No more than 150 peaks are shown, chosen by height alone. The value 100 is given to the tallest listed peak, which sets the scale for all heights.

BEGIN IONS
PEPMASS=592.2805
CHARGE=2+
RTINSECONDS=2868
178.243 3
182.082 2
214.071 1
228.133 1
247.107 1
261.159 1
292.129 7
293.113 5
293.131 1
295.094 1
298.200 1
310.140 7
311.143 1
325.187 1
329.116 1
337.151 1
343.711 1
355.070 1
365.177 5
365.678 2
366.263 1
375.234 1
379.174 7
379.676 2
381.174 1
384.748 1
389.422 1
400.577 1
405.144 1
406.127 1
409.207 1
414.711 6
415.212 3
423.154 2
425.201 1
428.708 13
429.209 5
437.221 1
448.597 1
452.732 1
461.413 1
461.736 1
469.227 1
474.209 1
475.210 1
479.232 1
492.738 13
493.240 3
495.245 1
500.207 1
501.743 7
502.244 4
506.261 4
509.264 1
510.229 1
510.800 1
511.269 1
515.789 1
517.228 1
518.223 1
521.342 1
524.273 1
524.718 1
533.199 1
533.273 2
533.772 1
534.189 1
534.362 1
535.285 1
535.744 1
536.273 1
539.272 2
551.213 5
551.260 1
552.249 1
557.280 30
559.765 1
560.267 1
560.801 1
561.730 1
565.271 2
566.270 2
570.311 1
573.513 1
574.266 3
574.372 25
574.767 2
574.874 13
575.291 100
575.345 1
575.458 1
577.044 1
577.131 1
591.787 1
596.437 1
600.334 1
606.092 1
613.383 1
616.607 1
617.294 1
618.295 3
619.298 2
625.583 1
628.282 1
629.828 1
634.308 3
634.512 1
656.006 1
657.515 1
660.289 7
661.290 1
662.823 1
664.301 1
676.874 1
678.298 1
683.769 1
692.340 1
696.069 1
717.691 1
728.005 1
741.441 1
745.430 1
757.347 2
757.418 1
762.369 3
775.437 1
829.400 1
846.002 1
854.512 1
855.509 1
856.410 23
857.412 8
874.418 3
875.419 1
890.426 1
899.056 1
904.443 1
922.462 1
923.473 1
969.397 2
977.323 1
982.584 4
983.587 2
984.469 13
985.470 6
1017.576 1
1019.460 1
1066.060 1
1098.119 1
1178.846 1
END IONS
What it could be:
- EPQHWPVQY [0.90]
Modified residues: none | Calculated mass: 1182.5458 Da | Precursor mass error: +0.5 ppm | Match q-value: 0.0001 | Protein: Melanoma-associated antigen F1 (MAGEF1, Q9HAY2) | Observed mass: 1182.546 Da
Fragment matches: b7-H2O (856.410); b8-H2O (984.469); b7-H2O^2 (428.708); b8-H2O^2 (492.738); b7-H2O+i (857.412); b8^2 (501.743); b6-H2O^2 (379.174); y2 (310.140); b5-H2O (660.289); y2-H2O (292.129); b8-H2O+i (985.470); y2-NH3 (293.113); b7-H2O^2+i (429.209); y4 (506.261); b8^2+i (502.244); b8-H2O^2+i (493.240); b7 (874.418); b6-H2O^2+i (379.676); y1 (182.082); b6-H2O (757.347); b5-H2O+i (661.290); b4-H2O (474.209); b5 (678.298); internal-PVQ (325.187); y3 (409.207); b3-H2O (337.151); y7^2 (479.232); y2-H2O+i (293.131); b4-H2O+i (475.210); b7+i (875.419); y5 (692.340); y2+i (311.143); internal-WPVQ (511.269); y6 (829.400)

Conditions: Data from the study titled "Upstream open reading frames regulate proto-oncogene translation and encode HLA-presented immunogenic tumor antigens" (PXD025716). Sample organism: Homo sapiens. Recorded for this sample: material: CD34-enriched hematopoietic progenitor cells from mobilized blood; clinical group: benign (no hematological malignancy); extract: HLA class I peptides (W6/32 immunoaffinity); method: nano-LC-MS/MS, Orbitrap Fusion Lumos, CID, positive. The samples were not digested with a protease. The peptide ions were fragmented by CID.